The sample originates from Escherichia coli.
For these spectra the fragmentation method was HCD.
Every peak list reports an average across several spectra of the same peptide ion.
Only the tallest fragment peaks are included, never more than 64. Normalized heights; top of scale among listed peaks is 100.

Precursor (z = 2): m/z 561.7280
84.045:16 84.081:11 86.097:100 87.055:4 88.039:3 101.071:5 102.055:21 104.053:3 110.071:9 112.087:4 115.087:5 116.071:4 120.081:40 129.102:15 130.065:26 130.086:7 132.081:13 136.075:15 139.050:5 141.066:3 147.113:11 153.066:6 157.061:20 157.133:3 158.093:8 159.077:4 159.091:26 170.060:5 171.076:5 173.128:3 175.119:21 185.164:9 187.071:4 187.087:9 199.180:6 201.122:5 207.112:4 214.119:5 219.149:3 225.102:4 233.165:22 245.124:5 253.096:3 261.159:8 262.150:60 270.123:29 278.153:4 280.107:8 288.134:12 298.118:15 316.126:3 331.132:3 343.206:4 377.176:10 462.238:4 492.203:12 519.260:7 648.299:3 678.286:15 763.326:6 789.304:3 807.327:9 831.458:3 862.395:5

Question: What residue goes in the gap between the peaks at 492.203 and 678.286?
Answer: Peak-to-peak difference 186.083; matches tryptophan (W), residue mass 186.079.

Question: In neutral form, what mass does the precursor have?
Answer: Applying (m/z − 1.00728) × 2 yields 1121.441 Da.

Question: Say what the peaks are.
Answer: 84.05 [E-H2O immonium]; 88.04 [D immonium]; 102.06 [a1]; 112.09 [R-NH3 immonium]; 158.09 [y1-NH3]; 159.09 [W immonium]; 175.12 [y1]; 245.12 [y2-NH3]; 262.15 [y2]; 288.13 [a2]; 298.12 [b2-H2O]; 316.13 [b2]; 331.13 [y5-NH3²⁺]; 377.18 [y3]; 492.20 [y4]; 678.29 [y5]; 789.30 [y6-H2O]; 807.33 [y6]

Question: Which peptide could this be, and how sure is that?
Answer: EWEWDDSR 99%

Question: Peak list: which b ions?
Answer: b2.